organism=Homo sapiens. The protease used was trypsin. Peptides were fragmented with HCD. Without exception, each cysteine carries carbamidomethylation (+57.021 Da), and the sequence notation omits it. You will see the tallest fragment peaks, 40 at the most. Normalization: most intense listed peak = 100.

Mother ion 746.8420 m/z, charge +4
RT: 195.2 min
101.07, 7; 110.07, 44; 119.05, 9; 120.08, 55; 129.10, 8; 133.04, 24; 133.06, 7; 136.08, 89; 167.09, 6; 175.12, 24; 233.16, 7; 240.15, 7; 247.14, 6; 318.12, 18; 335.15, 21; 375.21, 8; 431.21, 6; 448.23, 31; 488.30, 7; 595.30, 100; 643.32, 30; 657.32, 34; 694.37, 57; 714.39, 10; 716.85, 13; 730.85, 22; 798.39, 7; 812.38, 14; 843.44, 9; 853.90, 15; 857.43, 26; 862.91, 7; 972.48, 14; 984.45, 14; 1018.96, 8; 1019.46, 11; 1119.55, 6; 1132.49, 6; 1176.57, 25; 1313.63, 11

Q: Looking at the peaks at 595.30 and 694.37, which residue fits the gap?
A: Gap 99.07: valine (V), residue mass 99.07.

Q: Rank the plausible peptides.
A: FARLPEEEFGHFYTQDCYVFLCR [99%]

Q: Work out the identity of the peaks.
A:
y1 175.12
y2 335.15
y3 448.23
y4 595.30
y5 694.37
y6 857.43
y8 1132.49
b3 375.21
b4 488.30
b6 714.39
b7 843.44
b8 972.48
b9 1119.55
b10 1176.57
b11 1313.63
b11^2 657.32
b12^2 730.85
b13^2 812.38
b14^2 862.91
b16^2 984.45
y2-17 318.12
y3-17 431.21
b14-18^2 853.90
int. VF 247.14
Q immonium 101.07
H immonium 110.07
F immonium 120.08
C(cam) immonium 133.04
Y immonium 136.08

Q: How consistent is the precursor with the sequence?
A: That is an error of -1.1 ppm, since the calculated m/z is 746.8428.

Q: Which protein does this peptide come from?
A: Protein flightless-1 homolog (FLII, Q13045), residues 917 to 939.